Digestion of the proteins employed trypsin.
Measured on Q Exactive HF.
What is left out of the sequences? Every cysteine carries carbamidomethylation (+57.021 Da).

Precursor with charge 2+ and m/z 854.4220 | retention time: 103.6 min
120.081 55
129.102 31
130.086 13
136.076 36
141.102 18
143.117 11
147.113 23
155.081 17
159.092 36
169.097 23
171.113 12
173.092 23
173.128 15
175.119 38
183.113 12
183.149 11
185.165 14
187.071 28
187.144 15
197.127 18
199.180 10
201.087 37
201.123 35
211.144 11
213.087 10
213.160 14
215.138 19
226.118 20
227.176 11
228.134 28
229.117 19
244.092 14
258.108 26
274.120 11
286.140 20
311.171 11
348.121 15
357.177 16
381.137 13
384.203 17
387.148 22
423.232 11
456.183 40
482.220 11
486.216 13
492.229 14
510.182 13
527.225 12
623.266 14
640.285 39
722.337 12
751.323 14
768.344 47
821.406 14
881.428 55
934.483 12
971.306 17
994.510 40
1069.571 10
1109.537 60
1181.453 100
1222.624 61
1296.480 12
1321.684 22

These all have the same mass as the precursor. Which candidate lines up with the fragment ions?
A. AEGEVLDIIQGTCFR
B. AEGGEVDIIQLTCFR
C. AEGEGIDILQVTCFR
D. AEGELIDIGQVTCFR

Answer: A
b and y ions with a match: 13 for A, 4 for B, 6 for C and 6 for D.

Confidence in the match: 99%
Peak labels:
120.081  imm F
173.092  a2
175.119  y1
201.087  b2
258.108  b3
286.140  int(GEV)
387.148  b4
482.220  y3
486.216  b5
623.266  y5-NH3
640.285  y5
751.323  y6-NH3
768.344  y6
881.428  y7
994.510  y8
1109.537  y9
1222.624  y10
1321.684  y11